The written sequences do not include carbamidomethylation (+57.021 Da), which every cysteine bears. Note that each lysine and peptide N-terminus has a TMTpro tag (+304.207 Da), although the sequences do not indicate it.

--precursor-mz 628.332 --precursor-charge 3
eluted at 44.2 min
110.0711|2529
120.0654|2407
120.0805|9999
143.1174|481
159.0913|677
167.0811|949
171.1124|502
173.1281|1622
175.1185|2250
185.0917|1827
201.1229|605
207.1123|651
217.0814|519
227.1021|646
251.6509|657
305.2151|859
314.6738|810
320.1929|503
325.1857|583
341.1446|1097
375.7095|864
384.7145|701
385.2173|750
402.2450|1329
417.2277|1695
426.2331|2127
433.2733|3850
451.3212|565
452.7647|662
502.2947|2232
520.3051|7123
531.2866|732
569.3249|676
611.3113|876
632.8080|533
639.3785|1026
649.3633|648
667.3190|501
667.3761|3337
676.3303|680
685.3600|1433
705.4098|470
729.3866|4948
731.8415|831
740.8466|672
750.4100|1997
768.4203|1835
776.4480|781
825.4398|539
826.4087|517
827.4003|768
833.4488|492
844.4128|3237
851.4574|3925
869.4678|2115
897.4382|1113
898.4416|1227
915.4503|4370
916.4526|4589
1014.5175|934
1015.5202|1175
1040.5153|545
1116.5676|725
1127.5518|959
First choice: QSFTTVADTPENLR
Confidence: secure
Other possibilities: none
Modified residues: only the fixed ones; Formula: C75[13C]7H132N20[15N]2O28; Calculated monoisotopic mass: 1881.9757 Da; Intensity explained: 72%; Bond coverage: 12 of 13; Source protein: Isoform 2 of Nebulette (NEBL, O76041-2); Organism: Homo sapiens
Assignments:
| m/z | ion |
|---|---|
| 120.0805 | Imm-F |
| 143.1174 | internal VA-CO |
| 171.1124 | internal VA |
| 173.1281 | internal TV-CO |
| 175.1185 | y1 |
| 201.1229 | internal TV |
| 217.0814 | internal DT |
| 227.1021 | internal PE |
| 305.2151 | intact tag |
| 314.6738 | y5^2+ |
| 341.1446 | internal PEN |
| 385.2173 | y3-NH3 |
| 402.2450 | y3 |
| 433.2733 | b1 |
| 502.2947 | b2-H2O |
| 520.3051 | b2 |
| 531.2866 | y4 |
| 611.3113 | y5-NH3 |
| 639.3785 | a3 |
| 649.3633 | b3-H2O |
| 667.3761 | b3 |
| 729.3866 | y6 |
| 750.4100 | b4-H2O |
| 768.4203 | b4 |
| 826.4087 | y7-H2O |
| 844.4128 | y7 |
| 851.4574 | b5-H2O |
| 869.4678 | b5 |
| 897.4382 | y8-H2O |
| 898.4416 | y8-H2O iso1 |
| 915.4503 | y8 |
| 916.4526 | y8 iso1 |
| 1014.5175 | y9 |
| 1015.5202 | y9 iso1 |

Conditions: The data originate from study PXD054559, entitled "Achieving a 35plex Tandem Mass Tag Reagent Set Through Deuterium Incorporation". Taxonomy: Homo sapiens. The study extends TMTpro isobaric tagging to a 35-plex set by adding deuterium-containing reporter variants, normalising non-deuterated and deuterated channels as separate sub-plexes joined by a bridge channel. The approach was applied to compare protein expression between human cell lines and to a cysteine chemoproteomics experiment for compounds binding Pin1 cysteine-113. Conditions of this sample: material: cells. Cleavage enzyme: trypsin. Fragmentation: HCD.